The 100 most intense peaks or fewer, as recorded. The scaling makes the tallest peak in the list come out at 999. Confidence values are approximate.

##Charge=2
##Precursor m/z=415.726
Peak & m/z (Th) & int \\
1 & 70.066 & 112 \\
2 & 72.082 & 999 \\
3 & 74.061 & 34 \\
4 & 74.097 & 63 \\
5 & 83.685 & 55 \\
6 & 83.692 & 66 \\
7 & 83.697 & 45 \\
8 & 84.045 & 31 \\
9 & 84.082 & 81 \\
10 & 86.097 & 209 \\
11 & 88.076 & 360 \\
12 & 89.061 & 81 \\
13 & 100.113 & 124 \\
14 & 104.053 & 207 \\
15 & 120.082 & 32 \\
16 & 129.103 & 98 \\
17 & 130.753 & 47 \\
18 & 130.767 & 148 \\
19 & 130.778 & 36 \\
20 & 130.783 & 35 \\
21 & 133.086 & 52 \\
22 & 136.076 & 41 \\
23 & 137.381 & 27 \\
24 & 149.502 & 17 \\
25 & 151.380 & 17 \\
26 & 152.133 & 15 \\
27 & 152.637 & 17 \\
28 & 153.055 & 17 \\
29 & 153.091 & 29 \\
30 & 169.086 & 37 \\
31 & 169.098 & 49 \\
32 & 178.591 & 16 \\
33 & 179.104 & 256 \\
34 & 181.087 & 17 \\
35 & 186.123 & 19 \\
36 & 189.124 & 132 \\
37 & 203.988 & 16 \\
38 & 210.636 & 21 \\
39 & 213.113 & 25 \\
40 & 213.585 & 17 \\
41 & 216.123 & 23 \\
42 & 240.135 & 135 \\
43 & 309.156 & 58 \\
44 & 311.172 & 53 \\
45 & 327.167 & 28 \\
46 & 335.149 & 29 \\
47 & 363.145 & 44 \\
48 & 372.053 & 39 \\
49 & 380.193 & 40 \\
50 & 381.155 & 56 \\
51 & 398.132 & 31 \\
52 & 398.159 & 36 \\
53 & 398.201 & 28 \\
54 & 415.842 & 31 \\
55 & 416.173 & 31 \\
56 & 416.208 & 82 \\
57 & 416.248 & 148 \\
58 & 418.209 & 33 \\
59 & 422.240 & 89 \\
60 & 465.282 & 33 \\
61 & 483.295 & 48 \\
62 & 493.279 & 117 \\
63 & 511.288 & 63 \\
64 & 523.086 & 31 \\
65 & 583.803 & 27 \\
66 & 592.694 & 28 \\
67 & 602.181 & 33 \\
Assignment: APAASIMVA 99%
Modifications: none; Calculated mass: 829.4368 Da; Explained intensity: 44%; Organism: Homo sapiens; Observed mass: 829.437 Da
What each peak is:
ion	m/z
imm. V	72.082
imm. L/I	86.097
imm. M	104.053
b3	240.135
y2	189.124
b6-H2O	493.279
imm. P	70.066
b6	511.288
b4	311.172
b2	169.098
a6	483.295
b5-H2O	380.193
internal PAAS	327.167
b5	398.201

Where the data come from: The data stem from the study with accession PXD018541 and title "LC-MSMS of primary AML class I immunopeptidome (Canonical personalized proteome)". Sample: Homo sapiens. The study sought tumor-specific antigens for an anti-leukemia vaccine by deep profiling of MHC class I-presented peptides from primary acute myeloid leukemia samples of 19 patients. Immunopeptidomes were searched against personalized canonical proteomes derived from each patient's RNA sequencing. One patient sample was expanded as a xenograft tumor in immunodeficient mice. Experimental condition: material: leukemic blasts; clinical group: acute myeloid leukemia; extract: MHC class I peptides. Measurement was carried out with no protease digestion. Spectrometer: Q Exactive HF.